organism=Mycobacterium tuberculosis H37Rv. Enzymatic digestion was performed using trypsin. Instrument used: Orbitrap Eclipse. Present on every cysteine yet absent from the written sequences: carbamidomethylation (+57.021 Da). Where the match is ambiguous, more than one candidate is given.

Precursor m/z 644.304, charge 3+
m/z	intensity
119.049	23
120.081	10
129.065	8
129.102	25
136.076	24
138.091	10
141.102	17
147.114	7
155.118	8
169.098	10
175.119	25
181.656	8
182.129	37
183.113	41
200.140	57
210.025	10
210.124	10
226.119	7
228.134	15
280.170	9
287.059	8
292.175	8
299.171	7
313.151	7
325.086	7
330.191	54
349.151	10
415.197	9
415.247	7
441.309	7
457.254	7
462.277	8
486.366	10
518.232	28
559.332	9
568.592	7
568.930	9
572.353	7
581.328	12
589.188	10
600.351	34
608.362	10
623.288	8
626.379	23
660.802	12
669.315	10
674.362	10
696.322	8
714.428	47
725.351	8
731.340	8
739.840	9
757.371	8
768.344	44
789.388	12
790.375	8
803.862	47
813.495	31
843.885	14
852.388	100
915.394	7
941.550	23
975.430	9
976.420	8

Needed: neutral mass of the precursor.
1929.890 Da, found by subtracting 1.00728 from the m/z and multiplying the difference by 3.

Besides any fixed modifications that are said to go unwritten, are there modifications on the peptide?
No, there is none to report.

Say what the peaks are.
* 175.119 = y1+
* 559.332 = y4+
* 280.170 = y4++
* 674.362 = y5+
* 789.388 = y6+
* 518.232 = y8++
* 660.802 = y11++
* 696.322 = y12++
* 739.840 = y13++
* 768.344 = y14++
* 803.862 = y15++
* 852.388 = y16++
* 568.592 = y16+++
* 228.134 = b2+
* 623.288 = y10-H2O++
* 843.885 = y16-NH3++
* 210.124 = b2-H2O+
* 200.140 = a2+
* 226.119 = PAG internal
* 313.151 = PAGS internal
* 568.930 = y16+++ M+1

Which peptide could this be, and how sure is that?
QVPAGSAGIDMDDDERVR
Probability correct: 99%